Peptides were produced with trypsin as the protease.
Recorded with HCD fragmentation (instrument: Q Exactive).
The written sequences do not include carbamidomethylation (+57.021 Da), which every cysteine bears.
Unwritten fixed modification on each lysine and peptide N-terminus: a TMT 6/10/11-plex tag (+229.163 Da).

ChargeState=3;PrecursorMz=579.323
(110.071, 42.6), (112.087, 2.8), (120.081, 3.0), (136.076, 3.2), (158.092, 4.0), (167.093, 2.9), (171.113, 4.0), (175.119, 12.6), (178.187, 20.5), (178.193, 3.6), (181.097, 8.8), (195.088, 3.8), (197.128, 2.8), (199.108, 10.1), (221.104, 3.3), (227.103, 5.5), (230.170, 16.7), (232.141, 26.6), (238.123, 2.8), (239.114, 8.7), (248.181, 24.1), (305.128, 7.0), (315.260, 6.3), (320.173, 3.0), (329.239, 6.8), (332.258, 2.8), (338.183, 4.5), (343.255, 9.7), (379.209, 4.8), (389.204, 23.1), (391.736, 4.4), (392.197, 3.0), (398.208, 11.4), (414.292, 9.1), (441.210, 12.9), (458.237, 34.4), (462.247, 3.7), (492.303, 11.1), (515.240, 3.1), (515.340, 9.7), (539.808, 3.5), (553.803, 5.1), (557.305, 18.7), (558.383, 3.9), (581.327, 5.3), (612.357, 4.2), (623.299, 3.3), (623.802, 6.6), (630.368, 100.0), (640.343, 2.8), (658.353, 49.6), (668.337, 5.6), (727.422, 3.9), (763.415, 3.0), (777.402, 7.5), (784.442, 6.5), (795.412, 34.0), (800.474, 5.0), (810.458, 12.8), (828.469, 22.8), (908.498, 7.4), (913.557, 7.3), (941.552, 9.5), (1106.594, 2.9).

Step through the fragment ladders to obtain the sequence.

The precursor, m/z 579.323 with charge state 3+, has neutral mass 1734.947 Da.

y ladder (C-terminus first), start = water + proton (19.018):
y1 175.119: +156.101 = R
y2 232.141: +57.022 = G
y4 458.237: +226.096 = a gap that fits E + P (order open)
y5 557.305: +99.068 = V
y6 658.353: +101.048 = T
y7 795.412: +137.059 = H
y8 908.498: +113.086 = L/I
y10 1106.594: +198.096 = a gap that fits P + T (order open)
Last y ion to MH+: 629.36 = an unread stretch

b ions: N-terminus first, starting mass one proton (1.007):
b1 343.255: +342.248 = L/I with the terminal +229.16
b2 414.292: +71.037 = A
b3 515.340: +101.048 = T
b4 630.368: +115.028 = D
b5 727.422: +97.054 = P
b6 828.469: +101.047 = T
b7 941.552: +113.083 = L/I

Sequence with mass gaps: LATDPTLHTV[226.096 Da]GR. L stands for leucine or isoleucine, which have the same mass.

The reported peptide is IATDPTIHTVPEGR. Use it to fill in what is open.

- PE: calculated 226.095, observed 226.096
Total: 1734.947 Da calculated, 1734.947 Da from the precursor.

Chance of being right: 99%
Annotation:
y1 175.119
y2 232.141
y3²⁺ 181.097
y4 458.237
y5 557.305
y6 658.353
y7 795.412
y7²⁺ 398.208
y8 908.498
y10 1106.594
y10²⁺ 553.803
b1 343.255
b2 414.292
b3 515.340
b4 630.368
b5 727.422
b6 828.469
b7 941.552
b8²⁺ 539.808
y1-NH3 158.092
y4-NH3 441.210
y6-H2O 640.343
y7-H2O 777.402
y7-H2O²⁺ 389.204
b4-H2O 612.357
b6-H2O 810.458
b9-H2O²⁺ 581.327
a1 315.260
a6 800.474
a7 913.557
int. PT-CO 171.113
int. VP 197.128
int. PT 199.108
int. HT-H2O 221.104
int. PE 227.103
int. HT 239.114
int. HTV-H2O 320.173
int. HTV 338.183
H immonium 110.071
R-NH3 immonium 112.087
intact tag 230.170